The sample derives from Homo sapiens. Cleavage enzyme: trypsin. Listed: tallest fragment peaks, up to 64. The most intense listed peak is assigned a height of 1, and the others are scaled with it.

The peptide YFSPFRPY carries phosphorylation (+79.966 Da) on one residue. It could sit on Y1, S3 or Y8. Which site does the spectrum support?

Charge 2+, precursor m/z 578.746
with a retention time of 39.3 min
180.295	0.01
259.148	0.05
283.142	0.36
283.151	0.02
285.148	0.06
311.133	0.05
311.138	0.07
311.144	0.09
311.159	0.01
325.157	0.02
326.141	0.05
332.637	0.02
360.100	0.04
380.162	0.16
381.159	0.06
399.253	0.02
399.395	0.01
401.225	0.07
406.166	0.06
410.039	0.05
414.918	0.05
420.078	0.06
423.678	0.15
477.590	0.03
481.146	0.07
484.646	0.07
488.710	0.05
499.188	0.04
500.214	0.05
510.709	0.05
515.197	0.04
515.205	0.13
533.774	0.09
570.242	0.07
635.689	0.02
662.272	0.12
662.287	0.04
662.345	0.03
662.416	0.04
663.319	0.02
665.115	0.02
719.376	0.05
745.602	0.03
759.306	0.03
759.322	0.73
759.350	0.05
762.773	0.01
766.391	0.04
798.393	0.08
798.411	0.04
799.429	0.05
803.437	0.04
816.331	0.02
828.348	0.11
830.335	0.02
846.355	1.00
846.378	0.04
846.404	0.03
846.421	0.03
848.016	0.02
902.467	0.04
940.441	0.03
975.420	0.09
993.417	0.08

Checked against y3 at 515.205, y4 at 662.272 and y5 at 759.322: Y8 fits, no fit for S3. Agreement with y5(2+) at 380.162, y5 at 759.322 and y6 at 846.355 is found for Y8 but not for Y1. YFSPFRPY[Phospho], modified at Y8.

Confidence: 99%
Annotation:
ion	m/z
y3	515.205
y4	662.272
y5	759.322
y5(2+)	380.162
y6	846.355
y6(2+)	423.678
y7	993.417
b2	311.138
b6	798.393
y6-18	828.348
y7-18	975.420
y7-17(2+)	488.710
a2	283.142
precursor-17(2+)	570.242